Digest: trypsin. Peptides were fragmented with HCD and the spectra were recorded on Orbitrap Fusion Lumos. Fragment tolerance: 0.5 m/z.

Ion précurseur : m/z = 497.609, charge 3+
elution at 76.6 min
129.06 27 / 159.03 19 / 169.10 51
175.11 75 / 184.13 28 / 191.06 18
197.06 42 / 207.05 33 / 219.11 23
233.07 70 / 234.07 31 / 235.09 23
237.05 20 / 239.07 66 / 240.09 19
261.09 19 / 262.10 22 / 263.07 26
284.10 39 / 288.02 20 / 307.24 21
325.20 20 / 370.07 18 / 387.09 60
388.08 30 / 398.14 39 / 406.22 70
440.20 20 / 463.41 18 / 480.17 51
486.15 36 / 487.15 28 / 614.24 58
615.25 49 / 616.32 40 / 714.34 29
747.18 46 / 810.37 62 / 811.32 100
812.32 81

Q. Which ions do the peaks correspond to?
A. 175.11 -> y1 +R; 387.09 -> y3 +PD; 486.15 -> y4 +V; 614.24 -> y5 +K; 810.37 -> y7 +PV; 406.22 -> y7++; 463.41 -> y8++ +D; 261.09 -> b2 +LF; 370.07 -> y3-NH3; 233.07 -> a2

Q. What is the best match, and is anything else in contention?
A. LFASFDPVKVPDR
P(correct): 0.99